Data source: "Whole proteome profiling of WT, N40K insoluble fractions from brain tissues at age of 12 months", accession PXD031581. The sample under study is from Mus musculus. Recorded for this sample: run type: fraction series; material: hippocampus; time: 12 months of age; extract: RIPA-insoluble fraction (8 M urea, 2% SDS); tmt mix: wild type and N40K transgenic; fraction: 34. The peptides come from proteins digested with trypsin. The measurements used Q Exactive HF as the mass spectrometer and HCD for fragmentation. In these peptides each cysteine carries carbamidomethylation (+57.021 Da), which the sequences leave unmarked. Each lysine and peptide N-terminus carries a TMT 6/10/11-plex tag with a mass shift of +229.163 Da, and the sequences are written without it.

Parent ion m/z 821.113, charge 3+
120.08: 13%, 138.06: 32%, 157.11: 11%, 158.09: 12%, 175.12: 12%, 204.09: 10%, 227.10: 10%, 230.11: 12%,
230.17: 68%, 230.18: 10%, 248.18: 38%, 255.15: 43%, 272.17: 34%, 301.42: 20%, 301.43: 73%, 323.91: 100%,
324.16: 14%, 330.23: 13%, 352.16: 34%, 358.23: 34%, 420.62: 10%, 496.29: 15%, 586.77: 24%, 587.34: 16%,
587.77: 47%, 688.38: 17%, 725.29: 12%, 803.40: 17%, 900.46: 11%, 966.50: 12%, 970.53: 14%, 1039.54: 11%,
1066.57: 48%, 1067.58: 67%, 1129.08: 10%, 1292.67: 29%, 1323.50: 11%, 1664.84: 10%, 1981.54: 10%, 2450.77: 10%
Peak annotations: [(175.12, "y1 +R"), (272.17, "y2 +P"), (1066.57, "y9"), (1292.67, "y11 +PE"), (358.23, "b1 +Q"), (587.34, "b3 +TQ"), (688.38, "b4 +T"), (900.46, "b6 +PD"), (157.11, "y1-H2O"), (158.09, "y1-NH3"), (255.15, "y2-NH3"), (1039.54, "b7-NH3"), (330.23, "a1"), (324.16, "int. PEP"), (496.29, "int. RLPE"), (230.17, "cleaved tag")]
Putative IDs:
1. QTQTPDRLPEPPEVQMLPR, 0.90
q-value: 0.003 | Protein: CDKN1A interacting zinc finger protein 1 (Ciz1, Q8VEH2) | Protein positions: 290-308